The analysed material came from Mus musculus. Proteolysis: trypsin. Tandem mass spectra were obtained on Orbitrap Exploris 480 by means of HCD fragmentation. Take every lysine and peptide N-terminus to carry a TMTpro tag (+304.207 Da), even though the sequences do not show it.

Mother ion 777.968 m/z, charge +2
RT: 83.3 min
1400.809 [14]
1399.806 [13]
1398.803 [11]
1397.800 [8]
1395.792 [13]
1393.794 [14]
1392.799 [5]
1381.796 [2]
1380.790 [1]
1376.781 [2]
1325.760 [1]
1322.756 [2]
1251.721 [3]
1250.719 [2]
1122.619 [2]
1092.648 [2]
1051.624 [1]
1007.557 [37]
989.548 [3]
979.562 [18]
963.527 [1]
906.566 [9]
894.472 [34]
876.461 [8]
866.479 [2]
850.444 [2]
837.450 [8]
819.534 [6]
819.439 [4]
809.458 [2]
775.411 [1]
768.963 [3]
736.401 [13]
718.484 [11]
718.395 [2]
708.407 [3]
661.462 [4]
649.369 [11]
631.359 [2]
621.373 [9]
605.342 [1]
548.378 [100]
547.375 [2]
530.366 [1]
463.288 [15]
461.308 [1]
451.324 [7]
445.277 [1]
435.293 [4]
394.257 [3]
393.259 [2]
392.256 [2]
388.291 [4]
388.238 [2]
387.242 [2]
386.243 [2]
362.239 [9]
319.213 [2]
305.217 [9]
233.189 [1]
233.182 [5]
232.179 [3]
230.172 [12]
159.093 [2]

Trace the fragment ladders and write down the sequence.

Taking the precursor at m/z 777.968 with its charge of 2+, we get a neutral mass of 1553.921 Da.

y series, C-terminal end first, starting from the mass of water plus a proton (19.018):
y1 451.324: +432.306 = K(+304.21)
y2 548.378: +97.054 = P
y3 661.462: +113.084 = L/I
y4 718.484: +57.022 = G
y5 819.534: +101.050 = T
y6 906.566: +87.032 = S
y7 1092.648: +186.082 = W
Last y ion to whole peptide (MH+): 462.28 = a gap (could be A + S, or G + T, after taking off the terminal +304.21, in either order)

b ions, from the N-terminus, starting at a proton (1.007):
b1 362.239: +361.232 = G with the terminal +304.21
b2 463.288: +101.049 = T
b3 649.369: +186.081 = W
b4 736.401: +87.032 = S
b5 837.450: +101.049 = T
b6 894.472: +57.022 = G
b7 1007.557: +113.085 = L/I
Delta mass, final b ion to full peptide (MH+ minus water): 529.36 = a gap (could be K(+304.21) + P, in either order)

GTWSTGLPK matches; calculated mass 1553.906 Da. The masses do not tell L from I, so that choice is not read from the ladders.

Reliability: confident
Marked peaks:
m/z 159.093: W immonium
m/z 305.217: whole tag
m/z 362.239: b1
m/z 435.293: a2
m/z 445.277: b2-18
m/z 451.324: y1
m/z 463.288: b2
m/z 530.366: y2-18
m/z 548.378: y2
m/z 621.373: a3
m/z 631.359: b3-18
m/z 649.369: b3
m/z 661.462: y3
m/z 708.407: a4
m/z 718.395: b4-18
m/z 718.484: y4
m/z 736.401: b4
m/z 768.963: prec-18(2+)
m/z 809.458: a5
m/z 819.439: b5-18
m/z 819.534: y5
m/z 837.450: b5
m/z 866.479: a6
m/z 876.461: b6-18
m/z 894.472: b6
m/z 906.566: y6
m/z 979.562: a7
m/z 989.548: b7-18
m/z 1007.557: b7
m/z 1092.648: y7